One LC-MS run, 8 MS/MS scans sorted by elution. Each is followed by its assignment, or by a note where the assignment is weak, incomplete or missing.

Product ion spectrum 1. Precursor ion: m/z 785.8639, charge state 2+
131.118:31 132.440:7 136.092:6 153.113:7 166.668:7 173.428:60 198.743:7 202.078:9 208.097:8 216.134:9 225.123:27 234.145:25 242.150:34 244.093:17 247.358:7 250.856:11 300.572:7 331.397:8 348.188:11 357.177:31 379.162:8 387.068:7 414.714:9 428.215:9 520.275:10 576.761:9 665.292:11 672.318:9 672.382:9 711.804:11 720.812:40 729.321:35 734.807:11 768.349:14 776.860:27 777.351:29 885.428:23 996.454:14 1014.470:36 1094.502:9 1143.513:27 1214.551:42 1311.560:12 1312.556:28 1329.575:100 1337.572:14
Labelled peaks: 234.145 y2 +SK; 348.188 y3 +N; 520.275 y5 +AT; 885.428 y8 +TIE[+21.9819]; 1014.470 y9 +E; 1143.513 y10 +E; 1214.551 y11 +A; 1329.575 y12 +D; 665.292 y12 2+; 729.321 y13 2+ +Q; 242.150 b2 +LQ; 357.177 b3 +D; 428.215 b4 +A; 1337.572 b12; 216.134 y2-H2O; 996.454 y9-H2O; 1311.560 y12-H2O; 1312.556 y12-NH3; 720.812 y13-NH3 2+; 225.123 b2-NH3; 776.860 prec-H2O 2+; 777.351 prec-NH3 2+; 244.093 internal QD
Peptide call: LQDAEETIEATNSK with a sodium ion in place of a proton (+21.982 Da); the site is not settled (90%)

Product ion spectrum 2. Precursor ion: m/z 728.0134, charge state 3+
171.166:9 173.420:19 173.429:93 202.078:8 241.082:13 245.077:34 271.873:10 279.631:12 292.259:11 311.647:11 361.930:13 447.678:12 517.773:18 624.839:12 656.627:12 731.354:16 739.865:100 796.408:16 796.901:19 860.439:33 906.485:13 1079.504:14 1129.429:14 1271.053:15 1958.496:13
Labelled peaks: 906.485 b8; 517.773 b9 2+ +Q; 624.839 b11 2+ +TL; 739.865 b13 2+ +DD; 796.408 b14 2+ +L; 860.439 b15 2+ +Q; 245.077 y2-H2O; 731.354 b13-NH3 2+
Peptide call: KALQEAHQQTLDDLQAEED (90%)

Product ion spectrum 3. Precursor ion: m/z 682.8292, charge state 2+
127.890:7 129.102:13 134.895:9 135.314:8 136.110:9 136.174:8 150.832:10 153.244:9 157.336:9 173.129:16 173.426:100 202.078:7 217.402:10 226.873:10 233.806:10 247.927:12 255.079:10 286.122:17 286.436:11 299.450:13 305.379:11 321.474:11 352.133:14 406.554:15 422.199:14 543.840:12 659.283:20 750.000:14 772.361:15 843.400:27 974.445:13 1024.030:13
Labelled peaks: 659.283 b5; 772.361 b6 +I; 843.400 b7 +A; 422.199 b7 2+; 974.445 b8 +M
Peptide call: YTHQEIAMATVT (70%)

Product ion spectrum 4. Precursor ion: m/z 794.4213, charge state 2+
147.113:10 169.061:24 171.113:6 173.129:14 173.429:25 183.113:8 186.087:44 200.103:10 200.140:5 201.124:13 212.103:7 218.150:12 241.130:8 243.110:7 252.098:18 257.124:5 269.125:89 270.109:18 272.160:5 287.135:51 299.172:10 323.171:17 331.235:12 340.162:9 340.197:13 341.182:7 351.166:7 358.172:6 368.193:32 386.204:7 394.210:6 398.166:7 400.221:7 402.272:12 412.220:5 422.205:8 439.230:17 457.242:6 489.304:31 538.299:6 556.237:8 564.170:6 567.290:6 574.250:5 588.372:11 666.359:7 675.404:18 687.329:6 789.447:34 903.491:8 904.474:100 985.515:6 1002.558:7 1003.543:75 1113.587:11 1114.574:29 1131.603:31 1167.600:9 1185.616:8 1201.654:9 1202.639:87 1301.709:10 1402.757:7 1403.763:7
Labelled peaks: 147.113 y1 +K; 218.150 y2 +A; 331.235 y3 +L; 402.272 y4 +A; 489.304 y5 +S; 588.372 y6 +V; 675.404 y7 +S; 789.447 y8 +N; 904.474 y9 +N[+0.9840]; 1003.543 y10 +V; 1131.603 y11 +Q; 1202.639 y12 +A; 1301.709 y13 +V; 1402.757 y14 +T; 186.087 b2 +GQ; 287.135 b3 +T; 386.204 b4 +V; 457.242 b5 +A; 200.140 y2-H2O; 201.124 y2-NH3; 1113.587 y11-H2O; 1114.574 y11-NH3; 1185.616 y12-NH3; 169.061 b2-NH3; 269.125 b3-H2O; 270.109 b3-NH3; 368.193 b4-H2O; 439.230 b5-H2O; 567.290 b6-H2O; 666.359 b7-H2O; 171.113 internal VA; 200.103 internal AQ; 272.160 internal TVA; 299.172 internal VAQ; 400.221 internal QTVA; 1403.763 y14 13C
Peptide call: GQTVAQVN[+0.9840]NSVSALAK (95%)

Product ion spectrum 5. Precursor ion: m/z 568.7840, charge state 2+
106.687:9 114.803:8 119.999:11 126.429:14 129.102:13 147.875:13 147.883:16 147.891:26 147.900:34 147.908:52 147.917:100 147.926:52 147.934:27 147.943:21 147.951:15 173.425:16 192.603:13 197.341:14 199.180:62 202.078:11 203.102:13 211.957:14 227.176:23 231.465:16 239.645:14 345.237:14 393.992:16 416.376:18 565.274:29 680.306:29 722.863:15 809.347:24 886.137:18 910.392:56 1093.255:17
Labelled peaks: 565.274 y5; 680.306 y6 +N[+0.9840]; 809.347 y7 +E; 910.392 y8 +T; 227.176 b2 +LL; 199.180 a2
Peptide call: LLTEN[+0.9840]GEFGR (80%)

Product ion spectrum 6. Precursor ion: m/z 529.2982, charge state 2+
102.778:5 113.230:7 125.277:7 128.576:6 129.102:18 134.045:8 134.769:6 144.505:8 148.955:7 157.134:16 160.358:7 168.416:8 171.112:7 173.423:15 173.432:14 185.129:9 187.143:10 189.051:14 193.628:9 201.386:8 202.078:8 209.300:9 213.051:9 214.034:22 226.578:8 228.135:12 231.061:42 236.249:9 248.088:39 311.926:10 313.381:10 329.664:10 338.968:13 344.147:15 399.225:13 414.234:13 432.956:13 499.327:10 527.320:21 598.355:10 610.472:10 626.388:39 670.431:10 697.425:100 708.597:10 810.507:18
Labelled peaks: 134.045 y1 +D; 248.088 y2 +N; 414.234 b4; 527.320 b5 +I; 626.388 b6 +V; 697.425 b7 +A; 810.507 b8 +I; 231.061 y2-NH3; 344.147 y3-NH3; 499.327 a5; 157.134 internal AI-CO; 171.112 internal VA; 185.129 internal AI; 228.135 internal IN; 399.225 internal GVEI
Peptide call: KGVEIVAIND (99%)

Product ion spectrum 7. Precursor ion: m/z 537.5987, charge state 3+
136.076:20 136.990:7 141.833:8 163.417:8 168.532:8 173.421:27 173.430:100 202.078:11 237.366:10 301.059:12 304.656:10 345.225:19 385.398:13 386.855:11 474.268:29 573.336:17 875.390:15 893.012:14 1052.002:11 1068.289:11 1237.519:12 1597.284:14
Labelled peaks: 345.225 y3 +GLR; 474.268 y4 +E; 573.336 y5 +V; 875.390 b8; 136.076 imm(Y)
Peptide call: PNKGTFDDYVEGLR (90%)

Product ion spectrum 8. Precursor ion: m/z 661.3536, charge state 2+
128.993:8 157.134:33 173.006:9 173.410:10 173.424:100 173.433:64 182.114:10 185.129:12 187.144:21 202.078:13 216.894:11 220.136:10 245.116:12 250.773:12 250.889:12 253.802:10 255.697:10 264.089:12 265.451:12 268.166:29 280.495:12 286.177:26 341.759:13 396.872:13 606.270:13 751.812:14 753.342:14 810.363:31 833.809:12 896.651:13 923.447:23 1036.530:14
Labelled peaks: 606.270 y5; 753.342 y6 +F; 810.363 y7 +G; 923.447 y8 +L; 1036.530 y9 +I; 185.129 b2 +AI; 286.177 b3 +T; 268.166 b3-H2O; 157.134 a2
Peptide call: AITILGFTNDEK (99%)

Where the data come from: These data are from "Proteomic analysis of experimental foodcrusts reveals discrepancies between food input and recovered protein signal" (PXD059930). Salmon, beef fat and beetroot were mixed in 20% steps (21 mixtures), cooked repeatedly in ceramic vessels and the charred foodcrust was sampled after the 1st, 5th and 9th cooking and after 52 days of burial. Proteomics tested how well the recovered proteins reflect the food input. This deposit holds a few food reference runs and a foodcrust run. Foodcrust extracted in 6 M GuHCl, reduced/alkylated (TCEP/CAA), SP3 bead clean-up, trypsin digestion, C18 ZipTip desalting; nanoLC C18 on Orbitrap Fusion, positive mode DDA top12, HCD. Digestion: trypsin. Spectra were recorded on Orbitrap Fusion using HCD fragmentation.